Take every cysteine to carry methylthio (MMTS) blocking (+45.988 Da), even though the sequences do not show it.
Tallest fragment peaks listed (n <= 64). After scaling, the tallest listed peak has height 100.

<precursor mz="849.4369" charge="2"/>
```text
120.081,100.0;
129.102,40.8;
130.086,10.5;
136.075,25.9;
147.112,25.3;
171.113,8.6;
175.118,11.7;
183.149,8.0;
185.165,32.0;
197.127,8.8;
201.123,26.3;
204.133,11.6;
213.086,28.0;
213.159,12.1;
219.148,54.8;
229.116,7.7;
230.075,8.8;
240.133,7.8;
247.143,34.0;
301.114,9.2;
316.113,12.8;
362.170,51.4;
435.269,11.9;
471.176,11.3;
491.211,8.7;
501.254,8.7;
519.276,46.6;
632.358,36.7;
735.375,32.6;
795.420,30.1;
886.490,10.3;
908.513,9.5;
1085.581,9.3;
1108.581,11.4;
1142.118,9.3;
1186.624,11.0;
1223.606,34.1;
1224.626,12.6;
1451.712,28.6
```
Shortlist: {"VFDIDEALYISDLGK": 0.99}
PTMs: none
Calculated mass: 1696.8560 Da
Precursor error: +1.9 ppm
Intensity explained: 72%
Bond coverage: 10 of 14
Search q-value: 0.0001
Organism: Saccharomyces cerevisiae
Interpreted peaks: 120.081 [F immonium], 219.148 [a2], 362.170 [b3], 519.276 [y5], 129.102 [y1-H2O], 632.358 [y6], 1223.606 [y11], 247.143 [b2], 795.420 [y7], 1451.712 [y13], 201.123 [internal IS], 136.075 [Y immonium], 147.112 [y1], 316.113 [internal DEA], 204.133 [y2], 1108.581 [y10], 130.086 [y1-NH3], 908.513 [y8], 491.211 [internal FDID], 171.113 [internal LG], 229.116 [internal DI]

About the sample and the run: Organism(s): Saccharomyces cerevisiae. Conditions of this sample: material: whole cell lysate, affinity pulldown eluate; medium: YPD; time: mid-exponential phase. The digestion used trypsin. The peptides were measured on Q Exactive.